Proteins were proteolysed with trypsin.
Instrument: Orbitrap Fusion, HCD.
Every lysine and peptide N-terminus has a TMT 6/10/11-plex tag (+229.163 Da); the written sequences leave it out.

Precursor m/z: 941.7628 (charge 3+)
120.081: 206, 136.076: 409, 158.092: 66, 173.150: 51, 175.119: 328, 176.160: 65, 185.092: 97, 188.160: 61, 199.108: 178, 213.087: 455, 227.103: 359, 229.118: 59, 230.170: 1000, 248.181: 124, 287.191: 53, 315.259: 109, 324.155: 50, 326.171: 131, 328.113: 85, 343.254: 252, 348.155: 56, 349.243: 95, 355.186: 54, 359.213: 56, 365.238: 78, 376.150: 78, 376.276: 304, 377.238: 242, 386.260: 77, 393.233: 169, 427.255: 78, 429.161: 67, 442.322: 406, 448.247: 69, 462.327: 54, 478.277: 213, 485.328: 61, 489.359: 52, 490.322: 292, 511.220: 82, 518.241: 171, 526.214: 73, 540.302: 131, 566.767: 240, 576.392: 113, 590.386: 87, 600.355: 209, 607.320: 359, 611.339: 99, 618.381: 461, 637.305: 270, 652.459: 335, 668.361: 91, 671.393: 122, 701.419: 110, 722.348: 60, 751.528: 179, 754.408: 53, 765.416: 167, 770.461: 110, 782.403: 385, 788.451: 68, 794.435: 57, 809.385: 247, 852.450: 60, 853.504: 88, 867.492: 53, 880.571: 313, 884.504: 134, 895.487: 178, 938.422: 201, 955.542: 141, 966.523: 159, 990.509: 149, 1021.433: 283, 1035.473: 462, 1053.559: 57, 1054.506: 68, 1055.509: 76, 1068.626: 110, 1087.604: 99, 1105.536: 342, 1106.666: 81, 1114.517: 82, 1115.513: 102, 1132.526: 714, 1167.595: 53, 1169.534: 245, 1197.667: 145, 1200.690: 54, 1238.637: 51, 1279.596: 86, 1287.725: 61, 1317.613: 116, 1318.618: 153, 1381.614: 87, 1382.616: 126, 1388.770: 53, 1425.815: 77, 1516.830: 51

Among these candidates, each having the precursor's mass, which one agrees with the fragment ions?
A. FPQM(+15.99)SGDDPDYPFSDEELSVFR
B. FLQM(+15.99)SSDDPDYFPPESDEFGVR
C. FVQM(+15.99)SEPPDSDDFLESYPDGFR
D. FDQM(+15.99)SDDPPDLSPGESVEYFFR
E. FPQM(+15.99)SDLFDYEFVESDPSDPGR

Answer: B
Matches (b and y ions) = 2 for A, 19 for B, 2 for C, 3 for D and 2 for E.

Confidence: 99%
Matched peaks:
- 175.119: y1
- 478.277: y4
- 607.320: y5
- 722.348: y6
- 809.385: y7
- 938.422: y8
- 1035.473: y9
- 518.241: y9^2+
- 1132.526: y10
- 566.767: y10^2+
- 1279.596: y11
- 377.238: b1
- 490.322: b2
- 618.381: b3
- 765.416: b4
- 852.450: b5
- 1054.506: b7
- 1169.534: b8
- 1381.614: b10
- 158.092: y1-17
- 1114.517: y10-18
- 701.419: b4-64
- 788.451: b5-64
- 990.509: b7-64
- 1105.536: b8-64
- 1317.613: b10-64
- 349.243: a1
- 462.327: a2
- 590.386: a3
- 324.155: int PPE
- 328.113: int DDP
- 376.150: int PDY
- 429.161: int PESD
- 526.214: int PPESD
- 120.081: immonium F
- 136.076: immonium Y
- 230.170: intact tag
- 1055.509: b7 iso1
- 1115.513: y10-18 iso1
- 1318.618: b10-64 iso1
- 1382.616: b10 iso1